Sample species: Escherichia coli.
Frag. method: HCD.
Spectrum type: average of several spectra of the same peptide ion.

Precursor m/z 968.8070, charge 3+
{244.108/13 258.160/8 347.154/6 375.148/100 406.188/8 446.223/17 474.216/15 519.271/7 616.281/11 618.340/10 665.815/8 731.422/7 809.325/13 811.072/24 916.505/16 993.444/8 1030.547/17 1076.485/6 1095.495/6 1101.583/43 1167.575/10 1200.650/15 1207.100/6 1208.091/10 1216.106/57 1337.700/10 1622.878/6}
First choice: MGWVPPMGSHSDALTHVANGQIVIC[Carbamidomethyl]AR, probability 99%
Modified residues: carbamidomethylation on C25; Chemical formula: C125H198N38O36S3; Explained intensity: 80%; Bond coverage: 13 of 26; Source protein: Recombination-associated protein RdgC (rdgC, P36767); Position in protein: 43-69; Order not fixed by the main ion series: M1-W3, P6-D12, A13-T15, G20-Q21, C25-R27
Fragment matches: y3 at 406.188, y4 at 519.271, y5 at 618.340, y6 at 731.422, y8 at 916.505, y9 at 1030.547, y10 at 1101.583, y11 at 1200.650, y12 at 1337.700, y15 at 1622.878, y22 2+ at 1167.575, y23 2+ at 1216.106, b3 at 375.148, b4 at 474.216, y23-H2O 2+ at 1207.100, a3 at 347.154, a4 at 446.223, internal GW at 244.108